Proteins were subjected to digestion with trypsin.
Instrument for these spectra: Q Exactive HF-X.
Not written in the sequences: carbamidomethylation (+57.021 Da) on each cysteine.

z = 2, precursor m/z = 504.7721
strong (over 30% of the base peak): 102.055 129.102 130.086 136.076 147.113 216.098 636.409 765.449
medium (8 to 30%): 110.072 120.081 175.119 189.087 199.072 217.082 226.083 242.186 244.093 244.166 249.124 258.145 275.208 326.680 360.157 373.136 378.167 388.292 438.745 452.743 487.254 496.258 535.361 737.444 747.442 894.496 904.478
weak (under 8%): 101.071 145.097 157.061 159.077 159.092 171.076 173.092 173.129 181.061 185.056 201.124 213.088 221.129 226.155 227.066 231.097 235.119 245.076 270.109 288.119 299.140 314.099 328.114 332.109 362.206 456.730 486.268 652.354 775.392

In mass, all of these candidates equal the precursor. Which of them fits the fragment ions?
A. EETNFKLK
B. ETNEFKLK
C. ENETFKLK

Candidate C: ENETFKLK.

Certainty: 0.98
Explained peaks:
- y1, 147.11
- y3, 388.29
- y4, 535.36
- y5, 636.41
- y6, 765.45
- b2, 244.09
- b3, 373.14
- y1-H2O, 129.10
- y1-NH3, 130.09
- y2-H2O, 242.19
- y6-H2O, 747.44
- b2-H2O, 226.08
- b2-NH3, 227.07
- a1, 102.06
- a2, 216.10
- p-NH3++, 496.26
- internal-ETF-H2O, 360.16
- internal-ETF, 378.17
- imm. F, 120.08